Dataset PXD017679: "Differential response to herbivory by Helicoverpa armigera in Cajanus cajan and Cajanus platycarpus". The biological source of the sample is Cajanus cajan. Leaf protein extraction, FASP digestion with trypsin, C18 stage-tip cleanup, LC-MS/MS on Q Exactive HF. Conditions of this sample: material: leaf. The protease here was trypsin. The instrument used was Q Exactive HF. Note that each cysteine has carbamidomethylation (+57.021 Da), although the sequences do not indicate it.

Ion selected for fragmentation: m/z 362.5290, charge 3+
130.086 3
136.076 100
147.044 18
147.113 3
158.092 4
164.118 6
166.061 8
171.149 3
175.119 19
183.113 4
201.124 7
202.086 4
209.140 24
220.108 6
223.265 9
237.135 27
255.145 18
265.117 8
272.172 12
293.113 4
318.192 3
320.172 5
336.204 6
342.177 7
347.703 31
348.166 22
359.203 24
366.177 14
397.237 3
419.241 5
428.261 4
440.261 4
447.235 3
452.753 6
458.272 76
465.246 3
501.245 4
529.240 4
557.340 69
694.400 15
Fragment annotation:
136.08	imm(Y)
158.09	y1-NH3
175.12	y1
209.14	VH-CO internal
237.14	VH internal
255.15	y2-NH3
265.12	a2
272.17	y2
293.11	b2
336.20	VHV internal
342.18	y3-NH3
347.70	y6 2+
348.17	EVH-H2O internal
359.20	y3
366.18	EVH internal
397.24	y7 2+
440.26	y4-H2O
452.75	y8-H2O 2+
458.27	y4
465.25	EVHV internal
501.25	a4
529.24	b4
557.34	y5
694.40	y6
Peptide call: YEVHVVSPR
Estimated confidence: confident
Modified residues: none | Theoretical neutral mass: 1084.5665 Da | Precursor error: -1.3 ppm | Bond coverage: 7 of 8 | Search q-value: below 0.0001 | Organism: Cajanus cajan | Neutral mass: 1084.565 Da | Order taken from the database: Y1-E2